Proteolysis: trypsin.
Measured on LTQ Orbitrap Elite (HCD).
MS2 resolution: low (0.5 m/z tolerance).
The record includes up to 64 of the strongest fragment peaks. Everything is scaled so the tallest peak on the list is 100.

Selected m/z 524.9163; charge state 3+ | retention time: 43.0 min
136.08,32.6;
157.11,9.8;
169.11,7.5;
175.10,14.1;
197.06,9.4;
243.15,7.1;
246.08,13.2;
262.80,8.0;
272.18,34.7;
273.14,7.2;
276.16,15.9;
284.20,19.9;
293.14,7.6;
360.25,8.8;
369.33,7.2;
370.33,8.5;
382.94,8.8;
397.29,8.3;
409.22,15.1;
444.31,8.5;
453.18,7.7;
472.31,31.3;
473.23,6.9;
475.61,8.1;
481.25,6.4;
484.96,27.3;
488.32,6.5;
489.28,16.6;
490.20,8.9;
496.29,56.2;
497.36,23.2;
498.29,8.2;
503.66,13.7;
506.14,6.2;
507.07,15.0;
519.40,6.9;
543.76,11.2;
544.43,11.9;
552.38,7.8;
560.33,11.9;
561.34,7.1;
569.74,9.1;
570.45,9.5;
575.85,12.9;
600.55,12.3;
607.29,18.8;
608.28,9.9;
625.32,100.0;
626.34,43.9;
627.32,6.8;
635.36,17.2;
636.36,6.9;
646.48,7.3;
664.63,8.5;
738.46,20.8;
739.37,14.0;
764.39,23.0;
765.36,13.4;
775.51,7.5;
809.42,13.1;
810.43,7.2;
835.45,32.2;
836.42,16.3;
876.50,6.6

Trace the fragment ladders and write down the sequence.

Precursor: m/z 524.9163; charge: 3+; neutral mass: 1571.727 Da.

y ions in order from the C-terminus, measured from water plus a proton (19.018):
y1 175.10: +156.08 = R
y2 246.08: +70.98 = A
y3 409.22: +163.14 = Y
y4 496.29: +87.07 = S
y5 625.32: +129.03 = E
y6 738.46: +113.14 = L/I
y7 809.42: +70.96 = A
Step from the last y ion to MH+: 763.31 = an unassigned stretch

The b series goes from the N-terminus, and its starting value is a proton (1.007):
b2 276.16: +275.15 = possibly F + K/Q, or K/Q + M(+15.99)
b4 472.31: +196.15 = possibly P + V
b5 635.36: +163.05 = Y
b6 764.39: +129.03 = E
b7 835.45: +71.06 = A

So far the sequence reads [275.15][196.15]YEALESYAR, with masses in place of the unread parts. L stands for leucine or isoleucine, which have the same mass.

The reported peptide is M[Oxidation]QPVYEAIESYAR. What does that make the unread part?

275.15 = M[Oxidation]Q (calculated 275.094)
196.15 = PV (calculated 196.121)
Whole peptide: calculated 1571.729 Da, measured 1571.727.

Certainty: 99%
Fragment assignments:
136.08 → immonium Y
157.11 → y1-18
175.10 → y1
246.08 → y2
276.16 → b2
382.94 → b6^2
409.22 → y3
444.31 → a4
472.31 → b4
473.23 → b4 13C
496.29 → y4
497.36 → y4 13C
607.29 → y5-18 or a5
625.32 → y5
626.34 → y5 13C
635.36 → b5
636.36 → b5 13C
664.63 → b11^2
738.46 → y6
764.39 → b6
765.36 → b6 13C
809.42 → y7
810.43 → y7 13C
835.45 → b7
836.42 → b7 13C